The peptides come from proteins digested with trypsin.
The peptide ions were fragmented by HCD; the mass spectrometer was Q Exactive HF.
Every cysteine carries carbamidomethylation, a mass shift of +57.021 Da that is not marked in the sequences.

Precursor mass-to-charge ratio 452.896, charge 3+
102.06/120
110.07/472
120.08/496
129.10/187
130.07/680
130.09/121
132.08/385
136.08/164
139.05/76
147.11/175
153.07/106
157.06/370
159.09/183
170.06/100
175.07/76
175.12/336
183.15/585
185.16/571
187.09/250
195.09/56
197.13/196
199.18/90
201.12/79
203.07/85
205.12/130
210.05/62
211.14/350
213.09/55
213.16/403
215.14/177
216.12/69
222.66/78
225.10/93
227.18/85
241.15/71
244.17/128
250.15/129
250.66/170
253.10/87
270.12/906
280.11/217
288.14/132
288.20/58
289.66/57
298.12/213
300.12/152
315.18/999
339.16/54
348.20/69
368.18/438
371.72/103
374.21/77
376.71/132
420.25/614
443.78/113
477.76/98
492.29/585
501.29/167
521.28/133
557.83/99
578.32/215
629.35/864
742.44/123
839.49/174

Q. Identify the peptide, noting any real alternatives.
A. EWSDPIHGFLR (confident)

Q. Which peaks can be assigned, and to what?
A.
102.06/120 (a_1)
110.07/472 (H immonium)
120.08/496 (F immonium)
129.10/187 (?)
130.07/680 (?)
130.09/121 (?)
132.08/385 (?)
136.08/164 (?)
139.05/76 (?)
147.11/175 (?)
153.07/106 (?)
157.06/370 (?)
159.09/183 (W immonium)
170.06/100 (?)
175.07/76 (?)
175.12/336 (y_1)
183.15/585 (?)
185.16/571 (?)
187.09/250 (?)
195.09/56 (?)
197.13/196 (?)
199.18/90 (?)
201.12/79 (?)
203.07/85 (?)
205.12/130 (?)
210.05/62 (?)
211.14/350 (?)
213.09/55 (?)
213.16/403 (?)
215.14/177 (?)
216.12/69 (?)
222.66/78 (?)
225.10/93 (?)
227.18/85 (?)
241.15/71 (?)
244.17/128 (?)
250.15/129 (?)
250.66/170 (?)
253.10/87 (?)
270.12/906 (?)
280.11/217 (?)
288.14/132 (a_2)
288.20/58 (y_2)
289.66/57 (?)
298.12/213 (b_2-H2O)
300.12/152 (int(SDP))
315.18/999 (y_5++)
339.16/54 (?)
348.20/69 (int(PIH))
368.18/438 (?)
371.72/103 (y_6++)
374.21/77 (?)
376.71/132 (?)
420.25/614 (y_7++)
443.78/113 (?)
477.76/98 (y_8++)
492.29/585 (y_4)
501.29/167 (?)
521.28/133 (y_9++)
557.83/99 (?)
578.32/215 (?)
629.35/864 (y_5)
742.44/123 (y_6)
839.49/174 (y_7)

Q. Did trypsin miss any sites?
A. None were missed.